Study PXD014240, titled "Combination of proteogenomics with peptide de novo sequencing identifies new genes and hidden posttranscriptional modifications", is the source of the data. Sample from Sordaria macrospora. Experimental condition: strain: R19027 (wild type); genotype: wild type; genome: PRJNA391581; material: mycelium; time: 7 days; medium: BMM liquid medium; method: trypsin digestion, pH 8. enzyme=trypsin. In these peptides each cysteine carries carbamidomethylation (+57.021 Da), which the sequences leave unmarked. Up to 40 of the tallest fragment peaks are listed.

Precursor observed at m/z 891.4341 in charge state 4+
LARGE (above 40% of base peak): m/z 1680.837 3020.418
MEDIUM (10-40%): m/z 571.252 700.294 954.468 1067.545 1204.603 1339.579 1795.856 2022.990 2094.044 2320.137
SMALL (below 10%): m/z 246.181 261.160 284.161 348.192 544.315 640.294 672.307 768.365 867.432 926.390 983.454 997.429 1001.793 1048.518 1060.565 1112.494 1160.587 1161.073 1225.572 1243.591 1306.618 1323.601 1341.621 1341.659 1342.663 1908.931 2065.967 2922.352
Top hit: FISPVPPNFDEPEANIDPIEHHLSVFMDEVK (prob. 99%)
Chemical formula: C163H240N38O50S; Calculated mass: 3561.7126 Da; Matched intensity: 62%; Bond coverage: 17 of 30; Protein match: Eukaryotic translation initiation factor 3 subunit L (SMACR_00095, A0A8S8ZTP2); Location: 345-375; Taxon: Sordaria macrospora; Residues whose order the peaks leave open: F1-I2, P4-V5, P7-E11, P12-E13, P18-E20, F26-E29, V30-K31
Annotation: [(246.181, "y2"), (261.160, "b2"), (284.161, "internal SPV"), (348.192, "b3"), (544.315, "b5"), (571.252, "internal PPNFD"), (640.294, "internal PEANID"), (700.294, "internal PPNFDE"), (768.365, "y6"), (867.432, "y7"), (954.468, "y8"), (1067.545, "y9"), (1160.587, "y20++"), (1204.603, "y10"), (1225.572, "b11-H2O"), (1243.591, "b11"), (1323.601, "b12-NH3"), (1341.659, "y11"), (1342.663, "y11 13C"), (1680.837, "y14"), (1795.856, "y15"), (1908.931, "y16"), (2022.990, "y17"), (2094.044, "y18"), (2320.137, "y20"), (2922.352, "y25")]